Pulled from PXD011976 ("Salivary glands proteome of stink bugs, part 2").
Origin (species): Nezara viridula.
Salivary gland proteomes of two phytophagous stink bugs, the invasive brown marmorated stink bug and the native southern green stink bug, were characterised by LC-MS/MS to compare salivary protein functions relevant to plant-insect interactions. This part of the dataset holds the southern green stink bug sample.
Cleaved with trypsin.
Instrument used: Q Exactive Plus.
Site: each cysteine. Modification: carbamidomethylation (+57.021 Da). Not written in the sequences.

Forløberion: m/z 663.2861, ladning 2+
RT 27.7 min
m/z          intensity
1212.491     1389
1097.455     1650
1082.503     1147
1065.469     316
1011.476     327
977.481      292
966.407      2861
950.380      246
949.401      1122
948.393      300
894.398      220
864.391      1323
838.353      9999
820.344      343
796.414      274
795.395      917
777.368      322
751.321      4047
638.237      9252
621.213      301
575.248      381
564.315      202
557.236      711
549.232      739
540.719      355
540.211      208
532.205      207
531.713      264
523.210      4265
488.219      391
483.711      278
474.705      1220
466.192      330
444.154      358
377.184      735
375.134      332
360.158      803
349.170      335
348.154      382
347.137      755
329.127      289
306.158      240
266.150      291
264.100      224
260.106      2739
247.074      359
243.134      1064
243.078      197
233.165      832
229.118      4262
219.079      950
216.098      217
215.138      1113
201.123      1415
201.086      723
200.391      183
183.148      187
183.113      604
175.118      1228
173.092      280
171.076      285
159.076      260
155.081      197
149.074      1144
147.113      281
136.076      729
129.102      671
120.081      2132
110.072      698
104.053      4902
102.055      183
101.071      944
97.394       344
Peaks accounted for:
175.118,y1
306.158,y2
466.192,y3
523.210,y4
638.237,y5
751.321,y6
838.353,y7
966.407,y8
483.711,y8^2+
1097.455,y9
549.232,y9^2+
1212.491,y10
229.118,b2
360.158,b3
488.219,b4
575.248,b5
621.213,y5-NH3
820.344,y7-H2O
948.393,y8-H2O
474.705,y8-H2O^2+
540.719,y9-NH3^2+
557.236,b5-H2O
201.123,a2
216.098,internal QS
219.079,internal DM-CO
247.074,internal DM
260.106,internal MQ
329.127,internal MQS-H2O
347.137,internal MQS
375.134,internal DMQ
101.071,immonium Q
104.053,immonium M
Putative peptide: IDMQSLN(deam)GCMR
P(correct): 99%
Monoisotopic mass: 1324.5574 Da
Precursor mass error: +0.2 ppm
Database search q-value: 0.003